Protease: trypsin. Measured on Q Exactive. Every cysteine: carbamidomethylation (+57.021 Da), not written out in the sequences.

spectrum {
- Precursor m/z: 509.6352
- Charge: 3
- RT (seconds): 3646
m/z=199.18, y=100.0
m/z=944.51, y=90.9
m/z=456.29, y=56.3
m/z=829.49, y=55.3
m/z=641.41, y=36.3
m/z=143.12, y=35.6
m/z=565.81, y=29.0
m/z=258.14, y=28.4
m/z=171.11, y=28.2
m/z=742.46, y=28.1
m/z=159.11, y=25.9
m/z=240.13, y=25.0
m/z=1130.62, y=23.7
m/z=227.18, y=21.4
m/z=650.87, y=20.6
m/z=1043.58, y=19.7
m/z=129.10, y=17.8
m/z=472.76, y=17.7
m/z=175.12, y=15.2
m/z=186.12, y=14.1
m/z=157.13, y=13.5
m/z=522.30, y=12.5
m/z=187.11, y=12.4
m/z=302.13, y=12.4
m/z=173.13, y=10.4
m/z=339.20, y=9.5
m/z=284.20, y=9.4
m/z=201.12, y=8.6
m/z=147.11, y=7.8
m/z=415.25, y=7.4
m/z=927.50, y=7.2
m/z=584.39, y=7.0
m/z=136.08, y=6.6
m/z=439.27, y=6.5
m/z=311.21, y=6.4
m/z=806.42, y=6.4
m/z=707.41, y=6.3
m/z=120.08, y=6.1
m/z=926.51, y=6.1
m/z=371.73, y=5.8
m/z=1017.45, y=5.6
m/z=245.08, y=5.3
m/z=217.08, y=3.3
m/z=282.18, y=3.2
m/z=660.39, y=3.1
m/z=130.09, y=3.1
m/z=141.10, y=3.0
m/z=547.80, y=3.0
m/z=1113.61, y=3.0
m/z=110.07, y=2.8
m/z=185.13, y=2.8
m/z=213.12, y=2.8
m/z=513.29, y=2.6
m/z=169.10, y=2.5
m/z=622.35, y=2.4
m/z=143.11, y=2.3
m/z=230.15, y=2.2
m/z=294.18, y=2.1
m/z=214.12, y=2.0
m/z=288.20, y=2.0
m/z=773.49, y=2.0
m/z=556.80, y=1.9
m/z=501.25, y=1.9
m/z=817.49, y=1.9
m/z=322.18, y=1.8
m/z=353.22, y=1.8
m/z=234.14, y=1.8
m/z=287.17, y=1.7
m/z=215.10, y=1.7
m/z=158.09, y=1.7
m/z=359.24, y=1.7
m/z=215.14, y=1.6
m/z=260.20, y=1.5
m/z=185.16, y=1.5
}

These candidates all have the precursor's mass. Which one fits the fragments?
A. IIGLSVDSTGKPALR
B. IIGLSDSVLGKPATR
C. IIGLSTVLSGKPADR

A = IIGLSVDSTGKPALR. Matched b and y ions stand at 21 for A, 12 for B and 11 for C.

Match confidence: 99%
Explained peaks:
PA-CO internal	141.10
IG-CO internal	143.12
AL-CO internal	157.13
y1-NH3	158.09
SV-CO internal	159.11
PA internal	169.10
IG internal	171.11
LS-CO internal	173.13
y1	175.12
AL internal	185.13
GK internal	186.12
SV internal	187.11
a2	199.18
LS internal	201.12
VD internal	215.10
b2	227.18
GLS-H2O internal	240.13
GLS internal	258.14
PAL internal	282.18
b3	284.20
TGK internal	287.17
y2	288.20
SVD internal	302.13
y3	359.24
y7^2+	371.73
y8^2+	415.25
y4-NH3	439.27
y4	456.29
y9^2+	472.76
y10-H2O^2+	513.29
y10^2+	522.30
y11-H2O^2+	556.80
y11^2+	565.81
y5	584.39
y12^2+	622.35
y6	641.41
y13^2+	650.87
y14^2+	707.41
y7	742.46
y8	829.49
y9-H2O	926.51
y9	944.51
y10	1043.58
y11	1130.62